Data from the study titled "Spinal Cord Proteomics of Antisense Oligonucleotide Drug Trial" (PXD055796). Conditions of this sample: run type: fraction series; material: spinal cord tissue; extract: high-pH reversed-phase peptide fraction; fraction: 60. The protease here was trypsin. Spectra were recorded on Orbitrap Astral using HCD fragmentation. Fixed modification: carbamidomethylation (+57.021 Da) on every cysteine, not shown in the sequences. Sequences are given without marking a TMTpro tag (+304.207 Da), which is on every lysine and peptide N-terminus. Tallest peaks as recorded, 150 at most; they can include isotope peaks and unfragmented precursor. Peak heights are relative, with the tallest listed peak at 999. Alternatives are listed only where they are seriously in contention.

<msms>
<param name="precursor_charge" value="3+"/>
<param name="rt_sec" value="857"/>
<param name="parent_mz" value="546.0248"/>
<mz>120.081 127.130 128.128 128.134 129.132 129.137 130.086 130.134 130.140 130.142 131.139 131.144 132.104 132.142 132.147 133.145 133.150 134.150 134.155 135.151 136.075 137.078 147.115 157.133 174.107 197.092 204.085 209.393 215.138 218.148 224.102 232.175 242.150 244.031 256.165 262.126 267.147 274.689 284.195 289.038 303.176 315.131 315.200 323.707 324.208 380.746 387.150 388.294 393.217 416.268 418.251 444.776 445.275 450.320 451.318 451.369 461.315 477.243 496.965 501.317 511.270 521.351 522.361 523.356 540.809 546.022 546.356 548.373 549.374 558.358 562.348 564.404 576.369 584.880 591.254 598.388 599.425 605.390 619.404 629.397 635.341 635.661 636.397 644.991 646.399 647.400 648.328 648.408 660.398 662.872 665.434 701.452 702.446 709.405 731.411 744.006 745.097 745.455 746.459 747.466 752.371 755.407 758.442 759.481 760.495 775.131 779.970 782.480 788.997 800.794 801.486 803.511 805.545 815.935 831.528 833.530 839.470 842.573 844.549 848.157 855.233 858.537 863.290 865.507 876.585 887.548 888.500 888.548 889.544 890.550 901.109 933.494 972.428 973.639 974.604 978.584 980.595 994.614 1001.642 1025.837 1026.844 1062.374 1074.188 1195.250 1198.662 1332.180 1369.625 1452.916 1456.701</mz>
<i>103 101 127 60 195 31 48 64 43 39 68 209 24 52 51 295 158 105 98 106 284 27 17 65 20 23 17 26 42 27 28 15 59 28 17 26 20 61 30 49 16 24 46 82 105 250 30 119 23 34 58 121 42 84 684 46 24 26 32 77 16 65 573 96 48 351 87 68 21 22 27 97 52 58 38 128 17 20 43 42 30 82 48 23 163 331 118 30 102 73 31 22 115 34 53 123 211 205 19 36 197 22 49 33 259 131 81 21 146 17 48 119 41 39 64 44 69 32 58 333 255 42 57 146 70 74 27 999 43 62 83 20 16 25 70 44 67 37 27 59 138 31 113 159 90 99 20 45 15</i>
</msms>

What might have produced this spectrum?
LASALAGLIAK
Probability correct: 99%
Not ruled out: n/a

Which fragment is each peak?
451.318 → y1 +K
522.361 → y2 +A
805.545 → y5 +GLI
876.585 → y6 +A
576.369 → b3 +LAS
647.400 → b4 +A
760.495 → b5 +L
831.528 → b6 +A
888.548 → b7 +G
1001.642 → b8 +L
558.358 → b3-H2O
629.397 → b4-H2O
548.373 → a3
973.639 → a8
242.150 → internal-LAG
256.165 → internal-ALA
284.195 → internal-GLI
127.130 → tag reporter
128.128 → tag reporter
128.134 → tag reporter
129.132 → tag reporter
129.137 → tag reporter
130.134 → tag reporter
130.140 → tag reporter
130.142 → tag reporter
131.139 → tag reporter
131.144 → tag reporter
132.142 → tag reporter
132.147 → tag reporter
133.145 → tag reporter
133.150 → tag reporter
134.150 → tag reporter
134.155 → tag reporter
135.151 → tag reporter
549.374 → a3 iso1
648.408 → b4 iso1
889.544 → b7 iso1

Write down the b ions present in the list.
b3, b4, b5, b6, b7 and b8.

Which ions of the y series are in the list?
y1, y2, y5 and y6.